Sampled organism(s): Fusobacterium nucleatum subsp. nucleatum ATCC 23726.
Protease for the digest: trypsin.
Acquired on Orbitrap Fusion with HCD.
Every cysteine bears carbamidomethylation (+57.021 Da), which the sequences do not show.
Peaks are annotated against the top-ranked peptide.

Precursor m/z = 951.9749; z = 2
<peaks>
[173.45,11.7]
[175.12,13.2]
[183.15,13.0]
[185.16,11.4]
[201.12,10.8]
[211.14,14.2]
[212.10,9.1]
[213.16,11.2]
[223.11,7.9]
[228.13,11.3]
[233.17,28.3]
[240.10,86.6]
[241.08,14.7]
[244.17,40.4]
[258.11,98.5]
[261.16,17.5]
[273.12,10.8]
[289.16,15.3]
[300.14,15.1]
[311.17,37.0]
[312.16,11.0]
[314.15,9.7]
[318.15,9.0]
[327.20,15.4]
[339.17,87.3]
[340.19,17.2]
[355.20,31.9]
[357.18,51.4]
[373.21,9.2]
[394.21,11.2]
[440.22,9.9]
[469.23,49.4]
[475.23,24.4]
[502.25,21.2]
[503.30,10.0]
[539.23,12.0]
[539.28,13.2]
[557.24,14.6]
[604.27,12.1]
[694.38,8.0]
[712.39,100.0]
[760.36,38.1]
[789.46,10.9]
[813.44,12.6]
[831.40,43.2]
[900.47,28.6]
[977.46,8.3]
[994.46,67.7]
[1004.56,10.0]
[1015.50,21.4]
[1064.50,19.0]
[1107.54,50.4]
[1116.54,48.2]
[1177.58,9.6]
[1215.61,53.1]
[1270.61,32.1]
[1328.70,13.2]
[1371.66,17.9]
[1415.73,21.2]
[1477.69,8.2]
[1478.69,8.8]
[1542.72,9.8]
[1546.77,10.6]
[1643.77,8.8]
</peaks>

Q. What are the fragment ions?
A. 244.17 -> y2, 373.21 -> y3, 502.25 -> y4, 712.39 -> y6, 813.44 -> y7, 900.47 -> y8, 1015.50 -> y9, 1116.54 -> y10, 1215.61 -> y11, 1328.70 -> y12, 1415.73 -> y13, 1546.77 -> y14, 258.11 -> b2, 357.18 -> b3, 355.20 -> y3-H2O, 694.38 -> y6-H2O, 240.10 -> b2-H2O, 241.08 -> b2-NH3, 339.17 -> b3-H2O, 557.24 -> b5-H2O, 1270.61 -> b12-H2O, 183.15 -> int(PL-CO), 185.16 -> int(IV-CO), 201.12 -> int(SI), 211.14 -> int(PL), 213.16 -> int(IV), 228.13 -> int(QV), 300.14 -> int(VMS-H2O), 318.15 -> int(VMS), 340.19 -> int(PLE), 469.23 -> int(PLEE)

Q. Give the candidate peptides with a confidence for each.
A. EQVMSIVTDSTPLEEPK
Conf.: 0.99
Other possibilities: none close

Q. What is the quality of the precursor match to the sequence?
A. Calc. m/z 951.9719, error +3.2 ppm.

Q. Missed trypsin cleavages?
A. None were missed.

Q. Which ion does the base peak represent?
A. Identity of m/z 712.39: y6 - the last 6 residues (PLEEPK), charge 1+.

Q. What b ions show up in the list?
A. b2 and b3.